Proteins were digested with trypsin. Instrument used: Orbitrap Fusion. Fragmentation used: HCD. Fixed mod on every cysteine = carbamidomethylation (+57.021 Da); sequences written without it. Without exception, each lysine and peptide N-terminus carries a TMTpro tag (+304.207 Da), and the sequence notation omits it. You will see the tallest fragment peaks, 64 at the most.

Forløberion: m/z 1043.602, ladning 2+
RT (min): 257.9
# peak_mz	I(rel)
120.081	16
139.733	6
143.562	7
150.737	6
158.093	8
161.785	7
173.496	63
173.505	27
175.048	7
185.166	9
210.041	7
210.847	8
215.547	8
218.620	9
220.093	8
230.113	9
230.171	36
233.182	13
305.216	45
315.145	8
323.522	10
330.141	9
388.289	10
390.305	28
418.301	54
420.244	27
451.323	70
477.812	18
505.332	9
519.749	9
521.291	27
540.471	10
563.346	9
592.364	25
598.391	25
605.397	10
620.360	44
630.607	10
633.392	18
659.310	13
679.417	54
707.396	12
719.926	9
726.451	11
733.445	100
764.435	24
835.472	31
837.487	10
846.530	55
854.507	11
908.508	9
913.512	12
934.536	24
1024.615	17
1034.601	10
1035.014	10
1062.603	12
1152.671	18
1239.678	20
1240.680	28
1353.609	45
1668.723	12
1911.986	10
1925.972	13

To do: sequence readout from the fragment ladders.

Precursor: m/z 1043.602; charge: 2+; neutral mass: 2085.189 Da.

y ladder, read from the C-terminal end, beginning with water plus a proton (19.018):
y1 451.323: +432.305 = K(+304.21)
y2 598.391: +147.068 = F
y3 726.451: +128.060 = Q
y4 854.507: +128.056 = Q
y6 1024.615: +170.108 = tentatively A + V, or G + L/I, order unknown
y7 1152.671: +128.056 = Q
MH+ minus the last y ion: 933.53 = residues left unassigned

From the N-terminus, the b series, with one proton (1.007) as its origin:
b1 418.301: +417.294 = L/I with the terminal +304.21
b2 505.332: +87.031 = S
b3 633.392: +128.060 = Q
b4 764.435: +131.043 = M
b5 835.472: +71.037 = A
b6 934.536: +99.064 = V
b7 1062.603: +128.067 = Q

That gives LSQMAVQ{170.108}QQFK; these steps do not settle the rest. Any L could be I.

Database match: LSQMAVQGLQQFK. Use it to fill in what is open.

170.108 = GL (calculated 170.106)
Whole peptide: calculated 2085.190 Da, measured 2085.189.

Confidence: near certain
Peak identities:
120.081 → F immonium
305.216 → tag ion
390.305 → a1
418.301 → b1
451.323 → y1
505.332 → b2
598.391 → y2
605.397 → a3
633.392 → b3
726.451 → y3
764.435 → b4
835.472 → b5
837.487 → y4-NH3
854.507 → y4
934.536 → b6
1024.615 → y6
1034.601 → precursor-H2O²⁺
1062.603 → b7
1152.671 → y7